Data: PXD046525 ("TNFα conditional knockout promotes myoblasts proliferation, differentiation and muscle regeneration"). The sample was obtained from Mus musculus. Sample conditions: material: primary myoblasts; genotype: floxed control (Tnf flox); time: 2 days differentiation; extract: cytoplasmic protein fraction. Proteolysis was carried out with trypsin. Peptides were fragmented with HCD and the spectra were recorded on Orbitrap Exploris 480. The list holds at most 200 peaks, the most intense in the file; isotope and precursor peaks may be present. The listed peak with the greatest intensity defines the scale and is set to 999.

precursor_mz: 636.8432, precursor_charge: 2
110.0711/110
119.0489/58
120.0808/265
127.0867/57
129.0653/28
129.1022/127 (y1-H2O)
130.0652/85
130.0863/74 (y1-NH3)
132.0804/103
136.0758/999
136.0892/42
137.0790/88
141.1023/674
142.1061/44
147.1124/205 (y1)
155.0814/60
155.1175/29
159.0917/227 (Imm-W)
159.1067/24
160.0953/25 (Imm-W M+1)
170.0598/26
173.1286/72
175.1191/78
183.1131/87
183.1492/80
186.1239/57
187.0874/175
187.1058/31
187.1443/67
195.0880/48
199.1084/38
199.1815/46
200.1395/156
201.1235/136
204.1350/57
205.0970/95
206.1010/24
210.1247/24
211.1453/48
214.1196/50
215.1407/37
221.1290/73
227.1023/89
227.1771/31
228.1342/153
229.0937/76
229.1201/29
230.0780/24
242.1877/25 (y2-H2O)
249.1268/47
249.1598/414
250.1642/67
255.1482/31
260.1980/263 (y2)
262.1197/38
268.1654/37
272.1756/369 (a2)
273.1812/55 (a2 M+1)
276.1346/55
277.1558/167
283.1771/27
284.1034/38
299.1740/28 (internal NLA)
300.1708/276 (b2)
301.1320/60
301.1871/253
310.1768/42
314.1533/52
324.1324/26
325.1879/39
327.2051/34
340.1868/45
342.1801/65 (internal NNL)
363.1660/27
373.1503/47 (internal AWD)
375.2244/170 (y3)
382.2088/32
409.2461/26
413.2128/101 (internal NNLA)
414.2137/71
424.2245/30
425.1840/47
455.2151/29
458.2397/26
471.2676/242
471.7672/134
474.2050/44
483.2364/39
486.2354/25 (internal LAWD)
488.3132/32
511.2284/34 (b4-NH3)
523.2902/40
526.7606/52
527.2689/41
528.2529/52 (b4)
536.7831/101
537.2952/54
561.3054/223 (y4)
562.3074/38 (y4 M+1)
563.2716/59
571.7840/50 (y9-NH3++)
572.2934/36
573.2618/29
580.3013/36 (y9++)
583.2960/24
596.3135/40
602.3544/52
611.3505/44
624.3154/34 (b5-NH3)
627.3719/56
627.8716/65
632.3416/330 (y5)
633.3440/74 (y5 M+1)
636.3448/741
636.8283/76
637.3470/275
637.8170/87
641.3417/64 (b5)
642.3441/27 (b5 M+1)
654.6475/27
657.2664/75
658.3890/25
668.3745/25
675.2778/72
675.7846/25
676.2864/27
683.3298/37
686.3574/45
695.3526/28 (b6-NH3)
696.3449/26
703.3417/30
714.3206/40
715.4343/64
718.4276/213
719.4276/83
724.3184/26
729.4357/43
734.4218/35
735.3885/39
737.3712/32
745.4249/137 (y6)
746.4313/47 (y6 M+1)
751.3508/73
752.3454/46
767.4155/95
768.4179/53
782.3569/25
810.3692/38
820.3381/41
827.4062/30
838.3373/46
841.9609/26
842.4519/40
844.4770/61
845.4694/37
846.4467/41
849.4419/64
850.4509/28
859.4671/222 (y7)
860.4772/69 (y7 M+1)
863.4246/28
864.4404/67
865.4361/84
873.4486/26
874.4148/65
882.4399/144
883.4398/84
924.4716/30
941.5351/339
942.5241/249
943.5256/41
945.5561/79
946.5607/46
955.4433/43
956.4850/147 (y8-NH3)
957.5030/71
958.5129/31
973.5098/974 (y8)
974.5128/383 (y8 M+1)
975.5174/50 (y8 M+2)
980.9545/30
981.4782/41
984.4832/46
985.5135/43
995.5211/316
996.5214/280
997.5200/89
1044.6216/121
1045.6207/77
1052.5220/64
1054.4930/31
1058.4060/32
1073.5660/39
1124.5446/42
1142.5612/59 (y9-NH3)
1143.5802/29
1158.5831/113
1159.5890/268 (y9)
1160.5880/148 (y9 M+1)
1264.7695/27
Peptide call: LWNNLAWDLK
Probability correct: 0.99
Modifications: none
Precursor mass error: +4.4 ppm
Explained intensity: 30%
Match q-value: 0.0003
Another precursor seems to contribute: QVVNIPSFIVR, 2+, precursor 636.38. Ions: y1 = 175.1191, b2 = 228.1342, b3 = 327.2051, y6 = 718.4276, y8 = 945.5561, y9 = 1044.6216